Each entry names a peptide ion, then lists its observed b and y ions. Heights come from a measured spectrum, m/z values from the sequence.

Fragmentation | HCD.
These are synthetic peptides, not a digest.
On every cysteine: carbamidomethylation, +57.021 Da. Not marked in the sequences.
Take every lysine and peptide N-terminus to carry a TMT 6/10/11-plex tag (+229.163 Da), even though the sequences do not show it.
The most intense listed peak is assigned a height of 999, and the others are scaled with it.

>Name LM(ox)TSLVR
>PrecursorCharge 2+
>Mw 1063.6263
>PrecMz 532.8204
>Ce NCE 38
m/z  Intensität  Zuordnung
175.119  999  y1+
343.254  235  b1+
474.303  235  y4+
575.351  59  y5+
678.369  118  b4+
791.453  118  b5+

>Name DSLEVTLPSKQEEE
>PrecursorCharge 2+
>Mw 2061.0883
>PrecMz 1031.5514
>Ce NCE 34
m/z  Intensität  Zuordnung
148.060  10  y1+
345.197  579  b1+
432.229  450  b2+
538.277  10  y7++
545.313  370  b3+
674.356  999  b4+
764.953  140  b10++
773.424  509  b5+
828.982  150  b11++
874.472  549  b6+
891.462  100  y5+
893.504  160  b12++
958.025  140  b13++
978.494  70  y6+
987.556  310  b7+
1075.547  959  y7+
1084.609  20  b8+
1171.641  20  b9+
1188.631  150  y8+
1289.679  200  y9+
1388.747  100  y10+
1517.790  50  y11+
1630.874  20  y12+
1717.906  30  y13+

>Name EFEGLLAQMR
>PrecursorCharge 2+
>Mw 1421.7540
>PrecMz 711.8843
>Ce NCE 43
m/z  Intensität  Zuordnung
175.119  769  y1+
306.159  160  y2+
359.213  689  b1+
434.218  70  y3+
505.255  120  y4+
506.281  230  b2+
618.339  120  y5+
635.324  280  b3+
692.345  989  b4+
731.423  70  y6+
788.445  430  y7+
805.429  999  b5+
917.487  110  y8+
918.513  420  b6+
989.551  170  b7+
1064.556  300  y9+
1117.609  80  b8+

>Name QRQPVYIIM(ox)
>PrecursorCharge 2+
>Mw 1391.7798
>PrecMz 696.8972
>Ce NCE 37
m/z  Intensität  Zuordnung
166.053  210  y1+
279.137  110  y2+
358.229  30  b1+
370.224  50  b4++
419.758  290  b5++
501.290  999  b6++
514.330  70  b2+
557.832  490  b7++
614.374  160  b8++
642.388  40  b3+
739.441  10  b4+
838.510  130  b5+
1001.573  390  b6+
1114.657  170  b7+
1227.741  20  b8+

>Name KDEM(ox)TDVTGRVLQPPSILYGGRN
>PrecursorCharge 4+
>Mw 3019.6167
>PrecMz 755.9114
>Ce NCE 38
m/z  Intensität  Zuordnung
133.061  83  y1+
294.218  83  b1++
351.731  999  b2++
403.205  139  y4+
416.252  389  b3++
488.764  28  y9++
489.770  111  b4++
536.620  55  b10+++
537.291  305  y10++
587.428  55  b1+
597.807  166  b6++
607.338  28  b12+++
647.342  111  b7++
650.024  139  b13+++
679.352  222  y6+
682.375  83  b14+++
702.455  83  b2+
707.396  194  y13++
743.737  166  b16+++
792.436  55  y7+
813.957  222  y15++
864.481  139  y16++
879.468  166  y8+
910.503  55  b12++
914.015  278  y17++
963.528  83  b22+++
971.529  333  y18++
974.532  111  b13++
976.521  250  y9+
1022.053  83  y19++
1023.059  55  b14++
1071.585  55  b15++
1073.574  444  y10+
1201.632  55  y11+
1314.716  55  y12+
1413.785  55  y13+

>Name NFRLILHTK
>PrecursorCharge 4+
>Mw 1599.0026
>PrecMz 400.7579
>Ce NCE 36
m/z  Intensität  Zuordnung
307.695  70  y3++
324.195  569  b3++
344.213  210  b1+
364.237  30  y4++
376.276  849  y1+
380.737  460  b4++
408.919  200  b8+++
420.779  30  y5++
437.279  939  b5++
477.323  999  y2+
491.282  120  b2+
493.821  779  b6++
562.351  120  b7++
612.874  20  b8++
614.382  90  y3+
647.383  20  b3+
727.466  20  y4+
760.467  30  b4+
873.551  140  b5+
986.635  80  b6+

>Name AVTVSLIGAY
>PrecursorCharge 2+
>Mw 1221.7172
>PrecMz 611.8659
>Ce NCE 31
m/z  Intensität  Zuordnung
182.081  310  y1+
253.118  100  y2+
301.207  10  b1+
310.140  40  y3+
400.276  50  b2+
423.224  20  y4+
501.323  70  b3+
600.392  180  b4+
687.424  609  b5+
800.508  999  b6+
913.592  190  b7+
970.613  150  b8+
1041.651  40  b9+

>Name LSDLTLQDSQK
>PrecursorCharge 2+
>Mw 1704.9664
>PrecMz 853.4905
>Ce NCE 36
m/z  Intensität  Zuordnung
343.254  360  b1+
376.276  330  y1+
430.286  140  b2+
504.334  120  y2+
545.313  999  b3+
591.366  879  y3+
658.397  230  b4+
706.393  230  y4+
759.445  320  b5+
834.452  260  y5+
872.529  180  b6+
947.536  170  y6+
1000.588  130  b7+
1048.584  170  y7+
1115.615  390  b8+
1161.668  290  y8+
1202.647  40  b9+
1276.695  50  y9+
1330.705  50  b10+
1363.727  200  y10+

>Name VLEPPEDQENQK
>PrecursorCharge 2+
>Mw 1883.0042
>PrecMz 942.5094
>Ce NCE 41
m/z  Intensität  Zuordnung
329.239  999  b1+
376.276  250  y1+
442.323  589  b2+
504.334  140  y2+
571.365  500  b3+
608.804  20  y8++
618.377  190  y3+
657.330  30  y9++
668.418  50  b4+
747.420  80  y4+
875.478  130  y5+
990.505  70  y6+
1009.540  30  b7+
1119.548  30  y7+
1216.601  80  y8+
1313.653  110  y9+

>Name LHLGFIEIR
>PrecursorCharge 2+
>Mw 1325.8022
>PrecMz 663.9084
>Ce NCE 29
m/z  Intensität  Zuordnung
175.119  250  y1+
288.203  999  y2+
343.254  549  b1+
480.313  200  b2+
492.785  80  y8++
520.311  260  b7++
576.853  50  b8++
593.397  190  b3+
650.419  70  b4+
734.420  340  y6+
797.487  70  b5+
847.504  180  y7+
910.571  90  b6+
984.562  519  y8+
1039.614  809  b7+
1152.698  170  b8+

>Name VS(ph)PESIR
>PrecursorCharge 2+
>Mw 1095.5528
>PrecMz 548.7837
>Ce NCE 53
m/z  Intensität  Zuordnung
175.119  999  y1+
288.203  130  y2+
329.239  400  b1+
375.235  320  y3+
496.237  30  b2+
504.278  30  y4+
601.330  130  y5+

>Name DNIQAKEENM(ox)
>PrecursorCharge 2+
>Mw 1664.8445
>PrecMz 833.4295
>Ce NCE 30
m/z  Intensität  Zuordnung
166.053  30  y1+
280.096  50  y2+
345.197  490  b1+
459.240  290  b2+
564.843  330  b6++
572.324  280  b3+
629.364  579  b7++
693.885  909  b8++
700.383  320  b4+
750.907  999  b9++
771.420  220  b5+
895.439  70  y5+
966.476  90  y6+
1094.535  90  y7+
1128.678  30  b6+
1207.619  30  y8+
1321.662  80  y9+
1386.763  20  b8+

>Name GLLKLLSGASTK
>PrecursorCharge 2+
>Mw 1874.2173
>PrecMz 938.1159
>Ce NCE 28
m/z  Intensität  Zuordnung
287.192  60  b1+
376.276  999  y1+
400.276  190  b2+
477.323  180  y2+
513.360  200  b3+
548.897  20  b6++
564.355  230  y3+
620.923  30  b8++
635.393  90  y4+
656.442  40  b9++
681.940  140  y9++
692.414  330  y5+
699.958  40  b10++
738.482  180  y10++
750.482  60  b11++
779.446  480  y6+
795.024  140  y11++
870.618  539  b4+
892.530  400  y7+
983.702  430  b5+
1005.614  420  y8+
1096.786  390  b6+
1183.818  210  b7+
1240.839  90  b8+
1311.876  170  b9+
1362.872  180  y9+
1398.908  150  b10+
1475.956  90  y10+

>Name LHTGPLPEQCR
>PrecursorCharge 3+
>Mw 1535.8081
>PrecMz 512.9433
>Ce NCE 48
m/z  Intensität  Zuordnung
175.119  410  y1+
240.660  470  b2++
291.184  130  b3++
319.695  190  b4++
335.150  90  y2+
343.254  999  b1+
368.221  150  b5++
463.208  300  y3+
480.313  460  b2+
581.361  70  b3+
592.251  200  y4+
638.382  250  b4+
689.304  599  y5+
802.388  50  y6+
899.440  40  y7+